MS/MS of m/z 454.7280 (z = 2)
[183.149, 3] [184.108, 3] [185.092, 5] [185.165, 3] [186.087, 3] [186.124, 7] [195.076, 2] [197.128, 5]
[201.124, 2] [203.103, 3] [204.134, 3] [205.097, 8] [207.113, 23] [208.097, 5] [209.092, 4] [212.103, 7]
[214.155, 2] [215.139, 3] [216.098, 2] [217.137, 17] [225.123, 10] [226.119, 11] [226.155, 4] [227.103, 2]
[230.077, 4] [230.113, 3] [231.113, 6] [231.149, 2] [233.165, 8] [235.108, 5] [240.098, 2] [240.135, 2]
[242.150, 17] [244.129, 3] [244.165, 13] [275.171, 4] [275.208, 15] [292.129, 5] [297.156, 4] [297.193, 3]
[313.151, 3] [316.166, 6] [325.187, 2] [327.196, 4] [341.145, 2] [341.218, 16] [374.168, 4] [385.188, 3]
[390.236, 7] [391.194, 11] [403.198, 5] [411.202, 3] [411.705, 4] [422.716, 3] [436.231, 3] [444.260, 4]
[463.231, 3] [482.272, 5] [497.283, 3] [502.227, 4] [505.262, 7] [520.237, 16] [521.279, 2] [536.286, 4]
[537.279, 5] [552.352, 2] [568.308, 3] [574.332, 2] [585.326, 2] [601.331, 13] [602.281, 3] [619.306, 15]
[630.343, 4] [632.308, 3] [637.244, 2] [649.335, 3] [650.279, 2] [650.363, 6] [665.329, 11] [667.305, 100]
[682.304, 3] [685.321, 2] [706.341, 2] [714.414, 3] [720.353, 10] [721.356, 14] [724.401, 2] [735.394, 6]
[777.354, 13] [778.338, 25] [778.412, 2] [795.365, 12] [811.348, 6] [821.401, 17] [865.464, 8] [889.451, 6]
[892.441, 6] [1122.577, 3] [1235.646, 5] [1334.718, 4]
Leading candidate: LQFETDR
Confidence: confident
Other possibilities: none
Matched intensity: 35%
Bonds covered: 5 of 6
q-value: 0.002
Measured neutral mass: 907.441 Da
Ions assigned:
214.155 a2
225.123 b2-NH3
242.150 b2
374.168 y3-NH3
391.194 y3
502.227 y4-H2O
520.237 y4
602.281 b5-NH3
619.306 b5
650.279 y5-NH3
667.305 y5
777.354 y6-H2O
778.338 y6-NH3
795.365 y6

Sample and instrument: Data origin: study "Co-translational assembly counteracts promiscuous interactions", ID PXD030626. Sample source (organism): Saccharomyces cerevisiae. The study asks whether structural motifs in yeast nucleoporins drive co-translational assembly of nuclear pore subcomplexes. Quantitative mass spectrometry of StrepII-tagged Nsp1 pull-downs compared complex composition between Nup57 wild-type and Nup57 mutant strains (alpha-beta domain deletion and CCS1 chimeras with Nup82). Sample conditions: material: affinity pull-down eluate. Peptides were generated by digestion with trypsin. The experiment used Orbitrap Fusion Lumos as its mass spectrometer. Where isotope peaks gave a fragment's charge, it was converted to its singly charged m/z.